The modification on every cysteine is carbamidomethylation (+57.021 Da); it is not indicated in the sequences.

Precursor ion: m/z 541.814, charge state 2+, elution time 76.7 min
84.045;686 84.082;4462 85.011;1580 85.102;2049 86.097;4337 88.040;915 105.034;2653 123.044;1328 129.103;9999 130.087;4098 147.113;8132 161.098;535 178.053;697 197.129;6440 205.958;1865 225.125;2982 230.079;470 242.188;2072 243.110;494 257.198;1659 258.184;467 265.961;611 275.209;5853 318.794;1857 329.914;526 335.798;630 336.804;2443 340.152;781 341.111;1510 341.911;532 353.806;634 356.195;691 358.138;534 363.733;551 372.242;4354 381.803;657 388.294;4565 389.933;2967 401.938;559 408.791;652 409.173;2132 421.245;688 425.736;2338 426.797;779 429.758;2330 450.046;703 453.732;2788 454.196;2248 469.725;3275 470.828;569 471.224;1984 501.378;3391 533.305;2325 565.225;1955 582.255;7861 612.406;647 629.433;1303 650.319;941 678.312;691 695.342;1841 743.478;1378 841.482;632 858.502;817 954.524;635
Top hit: (-17.03)-QLDNQILKK
Probability: 99%
Chemical formula: C48H83N13O15; Theoretical neutral mass: 1081.6132 Da; Explained intensity: 71%; Precursor neutral mass: 1081.613 Da
Peaks accounted for: 129.103 = y1-H2O, 147.113 = y1, 582.255 = b5, 197.129 = a2, 275.209 = y2, 388.294 = y3, 84.082 = K-NH3 immonium, 372.242 = y6^2, 86.097 = L/I immonium, 130.087 = y1-NH3, 501.378 = y4, 225.125 = b2, 429.758 = y7^2, 533.305 = precursor-NH3^2, 454.196 = b4, 242.188 = int. LK, 471.224 = int. LDNQ, 565.225 = b5-NH3, 695.342 = b6, 257.198 = y2-H2O, 743.478 = y6, 629.433 = y5, 88.040 = D immonium, 858.502 = y7, 340.152 = b3, 356.195 = int. NQI, 678.312 = b6-NH3, 421.245 = y7-NH3^2, 84.045 = a1, 612.406 = y5-NH3, 841.482 = y7-NH3, 363.733 = y6-NH3^2, 358.138 = int. DNQ, 243.110 = int. NQ, 230.079 = int. DN, 258.184 = y2-NH3

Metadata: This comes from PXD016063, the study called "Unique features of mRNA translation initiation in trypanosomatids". The study covers Leishmania tarentolae and Trypanosoma cruzi strain CL Brener. Proteins precipitated with ammonium acetate in methanol, trypsin digested, analysed by nanoLC-MS/MS on a Q Exactive Plus with EASY-nLC 1000. Digestion was done with trypsin.